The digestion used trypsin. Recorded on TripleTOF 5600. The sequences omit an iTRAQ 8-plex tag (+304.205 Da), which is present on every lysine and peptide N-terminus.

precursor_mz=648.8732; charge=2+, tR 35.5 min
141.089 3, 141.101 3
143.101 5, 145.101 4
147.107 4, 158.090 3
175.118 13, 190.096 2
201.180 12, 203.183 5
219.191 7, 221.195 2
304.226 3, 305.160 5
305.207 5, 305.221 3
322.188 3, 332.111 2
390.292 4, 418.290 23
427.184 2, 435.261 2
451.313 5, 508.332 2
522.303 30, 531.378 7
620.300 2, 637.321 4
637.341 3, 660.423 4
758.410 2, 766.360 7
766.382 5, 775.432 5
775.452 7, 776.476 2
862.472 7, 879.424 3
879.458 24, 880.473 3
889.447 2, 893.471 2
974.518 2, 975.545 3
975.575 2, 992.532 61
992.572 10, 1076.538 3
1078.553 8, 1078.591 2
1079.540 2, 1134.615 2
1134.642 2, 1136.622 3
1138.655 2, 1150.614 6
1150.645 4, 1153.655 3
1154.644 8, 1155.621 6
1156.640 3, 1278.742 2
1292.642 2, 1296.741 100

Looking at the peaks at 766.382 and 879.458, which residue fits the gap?
The distance between the peaks is 113.076, which fits the residue mass of leucine or isoleucine (L/I), 113.084.

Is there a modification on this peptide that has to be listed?
No, none.

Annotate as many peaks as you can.
158.09 -> y1-NH3; 175.12 -> y1; 305.16 -> y2-NH3; 322.19 -> y2; 332.11 -> int. EDS; 418.29 -> b1; 522.30 -> y4; 531.38 -> b2; 620.30 -> y5-NH3; 637.32 -> y5; 660.42 -> b3; 766.38 -> y6; 775.45 -> b4; 862.47 -> b5; 879.46 -> y7; 975.58 -> b6; 1296.74 -> prec

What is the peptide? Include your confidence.
LIEDSLFR
Conf.: confident, 99%

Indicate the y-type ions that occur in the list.
y1, y2, y4, y5, y6 and y7.